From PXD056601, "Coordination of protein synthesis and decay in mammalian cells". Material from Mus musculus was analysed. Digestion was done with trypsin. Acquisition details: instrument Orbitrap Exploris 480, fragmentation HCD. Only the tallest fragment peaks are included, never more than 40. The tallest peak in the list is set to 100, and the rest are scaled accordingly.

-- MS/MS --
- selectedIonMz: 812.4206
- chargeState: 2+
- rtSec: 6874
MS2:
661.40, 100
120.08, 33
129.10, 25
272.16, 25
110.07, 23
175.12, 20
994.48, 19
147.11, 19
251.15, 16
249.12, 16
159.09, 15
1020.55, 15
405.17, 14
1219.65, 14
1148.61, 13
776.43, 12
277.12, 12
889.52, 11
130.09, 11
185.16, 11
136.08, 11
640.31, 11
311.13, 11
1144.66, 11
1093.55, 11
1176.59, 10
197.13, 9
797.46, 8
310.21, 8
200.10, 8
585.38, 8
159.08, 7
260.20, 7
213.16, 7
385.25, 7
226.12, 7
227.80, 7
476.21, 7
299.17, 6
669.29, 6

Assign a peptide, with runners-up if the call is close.
1. FEQAQMLDPYLIR	0.90

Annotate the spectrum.
175.12 -> y1 +R; 661.40 -> y5; 776.43 -> y6 +D; 889.52 -> y7 +L; 1020.55 -> y8 +M; 1148.61 -> y9 +Q; 1219.65 -> y10 +A; 277.12 -> b2 +FE; 405.17 -> b3 +Q; 476.21 -> b4 +A; 249.12 -> a2; 200.10 -> int QA; 120.08 -> imm(F); 136.08 -> imm(Y)

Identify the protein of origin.
Anaphase-promoting complex subunit 7 (Anapc7, Q9WVM3), residues 260 to 272.

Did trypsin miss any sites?
Count: 0.

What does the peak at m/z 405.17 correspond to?
The ion observed at m/z 405.17 is b3. It represents the first 3 residues (FEQ), charge 1+.